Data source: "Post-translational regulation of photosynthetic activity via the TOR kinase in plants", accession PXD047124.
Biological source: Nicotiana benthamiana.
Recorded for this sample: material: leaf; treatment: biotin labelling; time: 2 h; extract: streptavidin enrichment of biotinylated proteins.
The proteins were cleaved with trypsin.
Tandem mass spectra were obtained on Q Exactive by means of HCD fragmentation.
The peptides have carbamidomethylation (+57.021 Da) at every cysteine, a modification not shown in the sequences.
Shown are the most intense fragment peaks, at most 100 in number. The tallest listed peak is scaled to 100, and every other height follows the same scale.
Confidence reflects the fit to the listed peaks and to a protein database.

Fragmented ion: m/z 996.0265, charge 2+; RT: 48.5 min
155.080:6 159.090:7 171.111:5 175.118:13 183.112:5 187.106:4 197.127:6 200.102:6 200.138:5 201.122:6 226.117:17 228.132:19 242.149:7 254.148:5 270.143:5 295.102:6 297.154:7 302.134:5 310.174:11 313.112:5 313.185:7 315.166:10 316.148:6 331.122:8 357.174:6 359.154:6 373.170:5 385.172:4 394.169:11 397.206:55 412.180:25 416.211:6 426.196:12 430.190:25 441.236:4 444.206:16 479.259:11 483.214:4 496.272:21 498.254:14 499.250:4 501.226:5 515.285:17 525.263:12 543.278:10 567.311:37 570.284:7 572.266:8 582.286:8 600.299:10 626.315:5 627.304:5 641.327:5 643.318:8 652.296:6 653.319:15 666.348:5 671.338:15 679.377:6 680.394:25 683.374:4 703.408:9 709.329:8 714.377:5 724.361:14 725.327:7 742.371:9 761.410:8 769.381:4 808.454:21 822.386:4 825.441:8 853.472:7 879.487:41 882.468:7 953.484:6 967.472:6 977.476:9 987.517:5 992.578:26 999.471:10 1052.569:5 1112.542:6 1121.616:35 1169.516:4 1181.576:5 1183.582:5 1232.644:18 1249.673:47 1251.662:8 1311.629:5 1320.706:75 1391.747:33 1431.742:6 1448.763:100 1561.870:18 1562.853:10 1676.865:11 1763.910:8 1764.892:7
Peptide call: AGVSDLGAAQELAQLAVSYK - confident
Modifications: none
Chemical formula: C87H143N23O30
Theoretical neutral mass: 1990.0371 Da
Bond coverage: 16 of 19
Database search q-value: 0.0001
Measured neutral mass: 1990.038 Da
Residues the ladder does not order: A1-V3, Y19-K20
Labelled peaks:
1448.763,y14
1320.706,y12
397.206,y3
1249.673,y11
879.487,y8
567.311,y5
1121.616,y10
1391.747,y13
992.578,y9
430.190,b5
680.394,y6
412.180,b5-18
496.272,y4
808.454,y7
228.132,b3
1561.870,y15
1232.644,y11-17
671.338,b8
653.319,b8-18
724.361,b9-18
525.263,b6-18
310.174,y2
1676.865,y16
543.278,b6
600.299,b7
315.166,b4
999.471,b11
742.371,b9
1763.910,y17
582.286,b7-18
242.149,int(QL)
313.185,int(LAQ)
882.468,y17(2+)
297.154,b4-18
200.102,int(AQ)
357.174,int(DLGA)
359.154,int(GVSD)
1112.542,b12
316.148,int(SDL)
1431.742,y14-17
171.111,int(LG)
200.138,a3
714.377,a9
1183.582,b13
1311.629,b14
302.134,int(VSD)
373.170,int(SDLG)
987.517,parent-17(2+)
187.106,int(VS)